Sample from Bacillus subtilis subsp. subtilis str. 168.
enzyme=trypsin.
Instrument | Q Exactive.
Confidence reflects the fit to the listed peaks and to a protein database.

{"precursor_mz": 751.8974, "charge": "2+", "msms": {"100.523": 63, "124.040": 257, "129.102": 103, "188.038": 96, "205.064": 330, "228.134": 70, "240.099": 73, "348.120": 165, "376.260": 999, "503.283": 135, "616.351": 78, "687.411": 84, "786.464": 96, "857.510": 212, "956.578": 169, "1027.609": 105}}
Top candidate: GMEQTVAVAIENLK
Match confidence: probable, 90%
Calculated monoisotopic mass: 1501.7810 Da
Share of listed intensity explained: 23%
Bonds covered: 4 of 13
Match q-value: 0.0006
From protein: 60 kDa chaperonin (groEL, R9S5E1)
Protein's organism: Bacillus subtilis
Order taken from the database: G1-T5, A7-V8, A9-I10, E11-K14
Matched peaks: 503.283 -> y4, 687.411 -> y6, 857.510 -> y8, 956.578 -> y9, 129.102 -> y1-H2O